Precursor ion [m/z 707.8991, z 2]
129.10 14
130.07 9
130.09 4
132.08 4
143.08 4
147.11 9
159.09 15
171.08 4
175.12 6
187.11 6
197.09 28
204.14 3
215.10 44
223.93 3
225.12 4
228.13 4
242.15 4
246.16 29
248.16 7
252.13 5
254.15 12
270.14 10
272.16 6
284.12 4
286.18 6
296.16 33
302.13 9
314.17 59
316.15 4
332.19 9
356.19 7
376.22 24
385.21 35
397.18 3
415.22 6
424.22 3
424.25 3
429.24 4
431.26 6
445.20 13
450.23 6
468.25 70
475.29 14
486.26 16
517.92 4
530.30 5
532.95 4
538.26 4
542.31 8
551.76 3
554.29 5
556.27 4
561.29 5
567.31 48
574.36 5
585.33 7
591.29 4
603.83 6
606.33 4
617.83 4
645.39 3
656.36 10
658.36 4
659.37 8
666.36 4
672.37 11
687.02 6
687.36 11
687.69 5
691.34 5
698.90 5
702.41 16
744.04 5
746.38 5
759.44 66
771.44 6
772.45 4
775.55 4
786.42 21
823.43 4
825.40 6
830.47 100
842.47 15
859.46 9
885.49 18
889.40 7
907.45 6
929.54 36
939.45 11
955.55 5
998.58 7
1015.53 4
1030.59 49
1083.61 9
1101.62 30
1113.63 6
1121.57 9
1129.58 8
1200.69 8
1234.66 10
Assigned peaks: y1 +K (147.11), y2 +T (248.16), y4 +GA (376.22), y5 +V (475.29), y6 +V (574.36), y7 +A (645.39), y8 +G (702.41), y9 +G (759.44), y10 +A (830.47), y11 +V (929.54), y12 +T (1030.59), y13 +A (1101.62), y14 +V (1200.69), b2 +(+26.02)-TS (215.10), b3 +V (314.17), b4 +A (385.21), b5 +T (486.26), b6 +V (585.33), b7 +A (656.36), y1-H2O (129.10), y1-NH3 (130.09), y13-H2O (1083.61), y13-H2O^2+ (542.31), b2-H2O (197.09), b3-H2O (296.16), b5-H2O (468.25), b6-H2O (567.31), b10-H2O (823.43), a2 (187.11), a3 (286.18), precursor-H2O^2+ (698.90), int VAG (228.13), int VAT-H2O (254.15), int VAT (272.16)
Best match: (+26.02)-TSVATVAGGAVVGATK
Estimated probability: 90%
Error: +0.6 ppm
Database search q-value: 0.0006
Protein's organism: Drosophila melanogaster
Measured neutral mass: 1413.784 Da
Order not shown by the fragments: T1-S2, G13-A14

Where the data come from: Organism of origin: Drosophila melanogaster. Sample details: strain: S2R+; material: cells; genotype: control knockdown (lacZ dsRNA). Cleavage enzyme: trypsin. Spectra were recorded on Q Exactive Plus using HCD fragmentation.